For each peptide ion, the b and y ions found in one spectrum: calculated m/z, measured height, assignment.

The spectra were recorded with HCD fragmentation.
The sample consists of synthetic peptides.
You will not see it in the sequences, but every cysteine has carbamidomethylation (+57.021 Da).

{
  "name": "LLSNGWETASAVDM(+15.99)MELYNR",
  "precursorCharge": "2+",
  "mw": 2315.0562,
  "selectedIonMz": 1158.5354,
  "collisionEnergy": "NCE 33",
  "m_z": [175.119, 227.175, 289.162, 314.207, 428.250, 452.225, 485.272, 565.309, 694.352, 972.428, 1059.510, 1087.455, 1186.523, 1257.560, 1344.592, 1415.629, 1516.677, 1645.720],
  "i": [0.79, 0.22, 0.20, 1.00, 0.67, 0.25, 0.12, 0.28, 0.20, 0.17, 0.76, 0.39, 0.20, 0.15, 0.40, 0.21, 0.24, 0.21],
  "ion": ["y1+", "b2+", "y2+", "b3+", "b4+", "y3+", "b5+", "y4+", "y5+", "y7+", "b10+", "y8+", "y9+", "y10+", "y11+", "y12+", "y13+", "y14+"]
}

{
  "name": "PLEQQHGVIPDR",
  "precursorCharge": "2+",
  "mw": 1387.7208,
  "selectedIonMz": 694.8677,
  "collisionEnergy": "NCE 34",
  "m_z": [175.119, 211.144, 340.187, 387.199, 468.245, 500.283, 589.799, 646.341, 656.373, 733.363, 793.432, 889.453, 921.490, 1002.537, 1049.549, 1178.591, 1291.675],
  "i": [1.00, 0.33, 0.19, 0.98, 0.15, 0.26, 0.15, 0.16, 0.67, 0.18, 0.70, 0.18, 0.41, 0.24, 0.25, 0.30, 0.18],
  "ion": ["y1+", "b2+", "b3+", "y3+", "b4+", "y4+", "y10++", "y11++", "y6+", "b6+", "y7+", "b8+", "y8+", "b9+", "y9+", "y10+", "y11+"]
}

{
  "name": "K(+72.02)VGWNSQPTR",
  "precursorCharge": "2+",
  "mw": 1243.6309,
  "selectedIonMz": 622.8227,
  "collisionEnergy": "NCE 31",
  "m_z": [175.119, 300.192, 357.213, 373.219, 501.278, 543.293, 588.310, 657.336, 702.353, 872.426, 888.432, 945.454, 1044.522, 1070.526],
  "i": [1.00, 0.15, 0.11, 0.08, 0.05, 0.08, 0.13, 0.14, 0.23, 0.02, 0.11, 0.89, 0.08, 0.02],
  "ion": ["y1+", "b2+", "b3+", "y3+", "y4+", "b4+", "y5+", "b5+", "y6+", "b7+", "y7+", "y8+", "y9+", "b9+"]
}

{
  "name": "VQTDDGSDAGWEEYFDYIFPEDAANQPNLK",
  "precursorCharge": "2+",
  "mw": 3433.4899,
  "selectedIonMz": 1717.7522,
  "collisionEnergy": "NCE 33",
  "m_z": [471.293, 713.394, 855.468, 1196.591, 1343.659],
  "i": [0.85, 0.26, 0.25, 1.00, 0.34],
  "ion": ["y4+", "y6+", "y8+", "y11+", "y12+"]
}

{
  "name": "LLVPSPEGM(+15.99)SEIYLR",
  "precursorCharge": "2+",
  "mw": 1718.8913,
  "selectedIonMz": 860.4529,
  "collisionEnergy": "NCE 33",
  "m_z": [175.119, 227.175, 288.203, 326.244, 423.297, 451.266, 564.350, 605.792, 649.308, 693.393, 697.835, 747.369, 780.425, 927.460, 984.482, 1113.525, 1210.577, 1297.609, 1394.662, 1493.730],
  "i": [0.14, 0.78, 0.05, 0.05, 0.01, 0.09, 0.07, 1.00, 0.17, 0.04, 0.34, 0.07, 0.13, 0.04, 0.25, 0.12, 0.32, 0.14, 0.51, 0.02],
  "ion": ["y1+", "b2+", "y2+", "b3+", "b4+", "y3+", "y4+", "y10++", "y11++", "y5+", "y12++", "y13++", "y6+", "y7+", "y8+", "y9+", "y10+", "y11+", "y12+", "y13+"]
}